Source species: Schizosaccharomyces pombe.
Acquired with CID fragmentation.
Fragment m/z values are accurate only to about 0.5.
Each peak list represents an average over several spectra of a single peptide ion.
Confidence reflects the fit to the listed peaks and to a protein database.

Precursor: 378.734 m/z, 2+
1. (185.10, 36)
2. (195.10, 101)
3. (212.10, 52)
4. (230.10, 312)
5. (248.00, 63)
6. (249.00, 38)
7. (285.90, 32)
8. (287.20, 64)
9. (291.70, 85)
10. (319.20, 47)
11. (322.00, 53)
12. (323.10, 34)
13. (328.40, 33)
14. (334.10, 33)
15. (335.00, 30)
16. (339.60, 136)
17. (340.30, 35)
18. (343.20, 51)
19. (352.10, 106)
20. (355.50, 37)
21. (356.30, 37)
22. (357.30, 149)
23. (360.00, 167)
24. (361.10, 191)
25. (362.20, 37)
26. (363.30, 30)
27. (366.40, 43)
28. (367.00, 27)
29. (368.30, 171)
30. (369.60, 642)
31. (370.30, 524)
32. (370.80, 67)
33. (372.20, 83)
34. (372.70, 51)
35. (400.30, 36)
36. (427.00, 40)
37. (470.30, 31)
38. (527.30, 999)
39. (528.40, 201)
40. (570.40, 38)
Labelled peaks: {"y5": 527.30, "p-H2O++": 369.60, "b2": 230.10, "y5 isotope": 528.40, "y3": 357.30, "a4": 372.20, "b3": 287.20, "b2-H2O": 212.10, "b4": 400.30, "y3-NH3": 340.30, "y4": 470.30}
Peptide matches:
1. TQGLPLK, 0.95
Modified residues: none
Matched intensity: 53%
Organism: Schizosaccharomyces pombe
Order not shown by the fragments: T1-Q2, P5-K7